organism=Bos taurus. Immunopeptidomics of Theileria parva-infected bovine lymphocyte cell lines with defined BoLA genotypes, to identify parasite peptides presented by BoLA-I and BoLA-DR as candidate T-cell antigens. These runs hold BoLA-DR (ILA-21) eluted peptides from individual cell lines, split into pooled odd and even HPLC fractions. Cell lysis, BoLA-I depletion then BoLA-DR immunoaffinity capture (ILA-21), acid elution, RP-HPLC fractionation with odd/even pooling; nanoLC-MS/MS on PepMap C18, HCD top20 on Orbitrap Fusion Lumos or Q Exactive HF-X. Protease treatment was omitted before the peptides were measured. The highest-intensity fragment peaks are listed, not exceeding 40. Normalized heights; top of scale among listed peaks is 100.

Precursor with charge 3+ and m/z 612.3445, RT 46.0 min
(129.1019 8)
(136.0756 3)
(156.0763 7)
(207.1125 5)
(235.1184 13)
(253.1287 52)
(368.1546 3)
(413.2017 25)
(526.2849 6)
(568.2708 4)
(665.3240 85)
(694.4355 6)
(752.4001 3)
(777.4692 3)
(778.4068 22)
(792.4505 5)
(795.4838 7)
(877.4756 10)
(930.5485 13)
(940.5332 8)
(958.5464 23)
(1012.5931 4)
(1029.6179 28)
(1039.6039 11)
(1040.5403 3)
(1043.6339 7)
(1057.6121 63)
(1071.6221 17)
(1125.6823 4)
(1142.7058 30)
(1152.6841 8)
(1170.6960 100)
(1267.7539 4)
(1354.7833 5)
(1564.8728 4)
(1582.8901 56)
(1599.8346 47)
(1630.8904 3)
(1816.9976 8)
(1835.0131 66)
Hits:
- APRKLQTYVLPSIDPH, probability 99%
Modified residues: none
Elemental formula: C84H135N23O23
Mass error: +0.8 ppm
Intensity explained: 85%
Bond coverage: 10 of 15
Observed mass: 1834.012 Da
Assignments:
ion	m/z
b10	1170.6960
y6	665.3240
parent	1835.0131
b9	1057.6121
b14	1582.8901
y2	253.1287
a10	1142.7058
a9	1029.6179
PSID internal	413.2017
b8	958.5464
y7	778.4068
a8	930.5485
y2-H2O	235.1184
b9-H2O	1039.6039
y8	877.4756
b10-H2O	1152.6841
b8-H2O	940.5332
y1	156.0763
b7	795.4838
b6	694.4355
b12	1354.7833
b11	1267.7539
y5	568.2708
b14-H2O	1564.8728
y3	368.1546
y9	1040.5403
b7-H2O	777.4692
immonium Y	136.0756